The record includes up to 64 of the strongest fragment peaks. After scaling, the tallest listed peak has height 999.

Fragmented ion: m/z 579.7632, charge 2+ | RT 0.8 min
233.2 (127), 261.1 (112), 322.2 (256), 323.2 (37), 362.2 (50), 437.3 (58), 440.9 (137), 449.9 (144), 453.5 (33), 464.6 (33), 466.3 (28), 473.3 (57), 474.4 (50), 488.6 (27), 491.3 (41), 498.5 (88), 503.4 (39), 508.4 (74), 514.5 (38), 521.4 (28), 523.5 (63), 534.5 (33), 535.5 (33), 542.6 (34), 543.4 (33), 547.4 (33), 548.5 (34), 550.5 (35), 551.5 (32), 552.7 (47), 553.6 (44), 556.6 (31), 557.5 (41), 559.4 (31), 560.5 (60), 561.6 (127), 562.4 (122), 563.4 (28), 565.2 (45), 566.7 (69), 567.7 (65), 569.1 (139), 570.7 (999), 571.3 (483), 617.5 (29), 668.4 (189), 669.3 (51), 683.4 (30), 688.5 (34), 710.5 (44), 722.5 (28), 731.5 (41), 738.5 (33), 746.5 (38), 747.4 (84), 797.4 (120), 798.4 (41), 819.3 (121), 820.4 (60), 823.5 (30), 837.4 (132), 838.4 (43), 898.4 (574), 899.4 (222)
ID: LFTEC(cam)ADFR (prob. 0.99)
Modified residues: carbamidomethylation on C5
Elemental formula: C51H75N13O16S
Theoretical neutral mass: 1157.5175 Da
Error: -4.9 ppm
Observed mass: 1157.512 Da
Residues the ladder does not order: L1-F2, F8-R9
Explained peaks:
233.2: a2
261.1: b2
322.2: y2
362.2: b3
437.3: y3
440.9: y7-H2O++
449.9: y7++
473.3: b4-H2O
508.4: y4
570.7: parent-H2O++
668.4: y5
669.3: y5 M+1
722.5: b6
797.4: y6
798.4: y6 M+1
819.3: b7-H2O
820.4: b7-H2O M+1
837.4: b7
838.4: b7 M+1
898.4: y7
899.4: y7 M+1

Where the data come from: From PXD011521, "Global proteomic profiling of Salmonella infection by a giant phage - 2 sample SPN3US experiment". Digestion was done with trypsin. Data acquired on LTQ Orbitrap Velos. The fragment scans are low resolution (about ±0.5 m/z).